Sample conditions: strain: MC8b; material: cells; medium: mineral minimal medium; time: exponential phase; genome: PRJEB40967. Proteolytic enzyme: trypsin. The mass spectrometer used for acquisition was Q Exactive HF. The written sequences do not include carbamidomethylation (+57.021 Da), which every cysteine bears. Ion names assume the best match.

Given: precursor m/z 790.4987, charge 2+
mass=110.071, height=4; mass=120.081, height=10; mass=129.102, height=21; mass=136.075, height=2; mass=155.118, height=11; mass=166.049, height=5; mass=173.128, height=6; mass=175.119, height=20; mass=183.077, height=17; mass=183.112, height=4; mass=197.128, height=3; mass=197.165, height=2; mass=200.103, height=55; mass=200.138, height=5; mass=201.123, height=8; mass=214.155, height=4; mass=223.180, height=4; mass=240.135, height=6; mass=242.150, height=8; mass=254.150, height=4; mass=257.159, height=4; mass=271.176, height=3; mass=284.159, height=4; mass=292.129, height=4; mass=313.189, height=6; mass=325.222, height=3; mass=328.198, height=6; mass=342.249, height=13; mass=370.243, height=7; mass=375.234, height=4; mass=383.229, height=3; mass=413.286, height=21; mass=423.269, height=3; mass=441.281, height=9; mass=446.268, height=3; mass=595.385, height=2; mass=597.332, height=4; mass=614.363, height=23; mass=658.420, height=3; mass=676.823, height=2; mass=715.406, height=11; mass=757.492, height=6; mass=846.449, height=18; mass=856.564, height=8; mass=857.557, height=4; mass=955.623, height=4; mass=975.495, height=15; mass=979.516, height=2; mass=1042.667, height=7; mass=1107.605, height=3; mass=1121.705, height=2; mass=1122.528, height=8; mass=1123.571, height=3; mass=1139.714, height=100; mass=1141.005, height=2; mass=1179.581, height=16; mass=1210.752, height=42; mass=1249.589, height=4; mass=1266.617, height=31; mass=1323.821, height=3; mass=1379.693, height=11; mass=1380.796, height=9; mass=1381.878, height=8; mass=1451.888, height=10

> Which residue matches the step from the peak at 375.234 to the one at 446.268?
The distance between the peaks is 71.034, which fits the residue mass of alanine (A), 71.037.

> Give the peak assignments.
175.119 = y1, 375.234 = y3, 446.268 = y4, 658.420 = y6, 757.492 = y7, 856.564 = y8, 955.623 = y9, 1042.667 = y10, 1139.714 = y11, 1210.752 = y12, 1323.821 = y13, 1451.888 = y15, 200.138 = b2, 257.159 = b3, 370.243 = b4, 441.281 = b5, 1121.705 = y11-H2O, 183.112 = b2-NH3, 240.135 = b3-NH3, 423.269 = b5-H2O, 342.249 = a4, 413.286 = a5, 242.150 = internal AGI, 284.159 = internal PSV, 383.229 = internal PSVV

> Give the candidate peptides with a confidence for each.
KAGIAPSVVVIVATVR
Match confidence: very high
Alternatives: -

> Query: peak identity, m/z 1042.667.
The peak at m/z 1042.667 belongs to y10, i.e. the last 10 residues (SVVVIVATVR), charge 1+.